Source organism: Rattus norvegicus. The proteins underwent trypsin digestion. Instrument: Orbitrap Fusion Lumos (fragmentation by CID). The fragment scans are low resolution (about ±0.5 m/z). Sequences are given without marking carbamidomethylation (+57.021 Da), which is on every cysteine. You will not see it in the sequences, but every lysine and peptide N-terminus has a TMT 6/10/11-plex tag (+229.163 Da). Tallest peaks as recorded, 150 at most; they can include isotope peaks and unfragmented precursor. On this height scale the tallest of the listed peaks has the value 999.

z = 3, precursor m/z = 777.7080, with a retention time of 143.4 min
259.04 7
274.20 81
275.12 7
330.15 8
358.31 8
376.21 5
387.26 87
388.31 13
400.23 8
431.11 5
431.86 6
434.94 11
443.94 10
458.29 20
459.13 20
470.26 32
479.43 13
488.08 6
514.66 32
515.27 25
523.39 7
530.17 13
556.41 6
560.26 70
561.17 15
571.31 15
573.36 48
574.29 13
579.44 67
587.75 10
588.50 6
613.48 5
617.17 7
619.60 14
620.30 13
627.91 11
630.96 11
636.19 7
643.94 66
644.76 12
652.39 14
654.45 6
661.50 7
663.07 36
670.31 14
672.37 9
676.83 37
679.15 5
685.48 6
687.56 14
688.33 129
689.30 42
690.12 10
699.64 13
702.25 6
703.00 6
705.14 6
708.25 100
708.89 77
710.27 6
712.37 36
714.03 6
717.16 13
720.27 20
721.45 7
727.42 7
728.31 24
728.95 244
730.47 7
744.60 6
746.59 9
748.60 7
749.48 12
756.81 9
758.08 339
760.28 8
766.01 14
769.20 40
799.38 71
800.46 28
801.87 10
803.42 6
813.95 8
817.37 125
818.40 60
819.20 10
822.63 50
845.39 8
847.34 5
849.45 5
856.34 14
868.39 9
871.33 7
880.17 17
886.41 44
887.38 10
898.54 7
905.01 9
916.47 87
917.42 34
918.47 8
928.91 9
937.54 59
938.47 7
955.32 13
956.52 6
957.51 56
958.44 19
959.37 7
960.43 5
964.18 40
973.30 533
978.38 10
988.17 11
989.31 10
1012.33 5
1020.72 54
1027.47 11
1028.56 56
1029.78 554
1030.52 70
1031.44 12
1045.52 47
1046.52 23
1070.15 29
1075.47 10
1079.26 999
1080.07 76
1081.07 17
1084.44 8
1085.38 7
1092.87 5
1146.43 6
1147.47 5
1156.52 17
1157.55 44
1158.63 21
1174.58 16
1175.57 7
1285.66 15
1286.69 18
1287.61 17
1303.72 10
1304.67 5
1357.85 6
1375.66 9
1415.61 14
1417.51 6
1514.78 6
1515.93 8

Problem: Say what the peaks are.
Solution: 274.20 [y2], 387.26 [y3], 573.36 [y5], 688.33 [y6], 817.37 [y7], 916.47 [y8], 1045.52 [y9], 560.26 [b3], 728.31 [b5], 957.51 [b8], 1028.56 [b9], 1157.55 [b10], 708.25 [b12++], 758.08 [b13++], 937.54 [b16++], 973.30 [b17++], 1029.78 [b18++], 1079.26 [b19++], 1070.15 [b19-H2O++], 388.31 [y3 isotope], 561.17 [b3 isotope], 574.29 [y5 isotope], 689.30 [y6 isotope], 818.40 [y7 isotope], 917.42 [y8 isotope], 958.44 [b8 isotope], 1046.52 [y9 isotope], 1158.63 [b10 isotope]

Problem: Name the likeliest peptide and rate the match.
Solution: SNEPAASAAEEEVEDDALVR (prob. 0.99)

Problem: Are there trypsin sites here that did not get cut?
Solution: None.

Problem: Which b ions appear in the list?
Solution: b3, b5, b8, b9, b10, b12, b13, b16, b17, b18 and b19.

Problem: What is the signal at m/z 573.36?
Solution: m/z 573.36 is y5: the last 5 residues (DALVR), charge 1+.

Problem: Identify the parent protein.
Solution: Tubulin-specific chaperone D (Tbcd, A0A8I5ZJB6), residues 4 to 23; the same sequence is also encoded elsewhere (other genes: 1).